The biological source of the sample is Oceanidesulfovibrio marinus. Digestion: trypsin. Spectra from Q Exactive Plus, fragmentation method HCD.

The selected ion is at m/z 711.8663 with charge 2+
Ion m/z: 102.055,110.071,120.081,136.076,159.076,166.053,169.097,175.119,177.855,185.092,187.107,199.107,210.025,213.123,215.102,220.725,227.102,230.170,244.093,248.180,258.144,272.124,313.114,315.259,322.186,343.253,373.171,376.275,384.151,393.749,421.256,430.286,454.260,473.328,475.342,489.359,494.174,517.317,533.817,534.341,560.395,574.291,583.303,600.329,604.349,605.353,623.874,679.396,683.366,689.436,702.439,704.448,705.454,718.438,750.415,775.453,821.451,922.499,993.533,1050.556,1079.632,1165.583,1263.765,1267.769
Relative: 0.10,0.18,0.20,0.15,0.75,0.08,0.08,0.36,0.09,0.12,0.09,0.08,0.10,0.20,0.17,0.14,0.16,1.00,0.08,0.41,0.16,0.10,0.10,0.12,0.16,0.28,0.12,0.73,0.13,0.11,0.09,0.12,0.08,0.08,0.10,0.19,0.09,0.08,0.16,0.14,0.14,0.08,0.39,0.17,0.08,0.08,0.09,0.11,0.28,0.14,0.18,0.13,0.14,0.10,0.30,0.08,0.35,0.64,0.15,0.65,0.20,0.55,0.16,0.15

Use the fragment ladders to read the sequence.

Charge 2+ and m/z 711.8663 put the neutral mass of the precursor at 1421.718 Da.

With water plus a proton (19.018) as the starting point, the y ladder from the C-terminus reads:
y1 175.119: +156.101 = R
y2 322.186: +147.067 = F
y3 421.256: +99.070 = V
y4 534.341: +113.085 = L/I
y6 750.415: +216.074 = a gap, perhaps D + T, or E + S
y7 821.451: +71.036 = A
y8 922.499: +101.048 = T
y9 993.533: +71.034 = A
y10 1050.556: +57.023 = G
y11 1165.583: +115.027 = D
From the end of the y ladder to the whole peptide (MH+): 257.14 = a gap, perhaps R + T

b series, reading in from the N-terminus, initial value a proton (1.007):
b2 159.076: +158.069 = a gap, perhaps A + S, or G + T
b3 258.144: +99.068 = V
b4 373.171: +115.027 = D

Combined: [gap 158.069]VDGATA[gap 216.074]LVFR. These steps give only the mass of each gap. Read L as L or I.

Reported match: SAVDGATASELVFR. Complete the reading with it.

The gap of 158.069 is SA, calculated 158.069.
The gap of 216.074 is SE, calculated 216.075.
The peptide's calculated mass is 1421.715 Da.

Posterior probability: 99%
Ions assigned: {"imm. E": 102.06, "imm. F": 120.08, "b2": 159.08, "y1": 175.12, "int(DGA)": 244.09, "b3": 258.14, "int(VDG)": 272.12, "y2": 322.19, "b4": 373.17, "y3": 421.26, "y4-NH3": 517.32, "y4": 534.34, "y11-H2O(2+)": 574.29, "y6": 750.42, "y7": 821.45, "y8": 922.50, "y9": 993.53, "y10": 1050.56, "y11": 1165.58}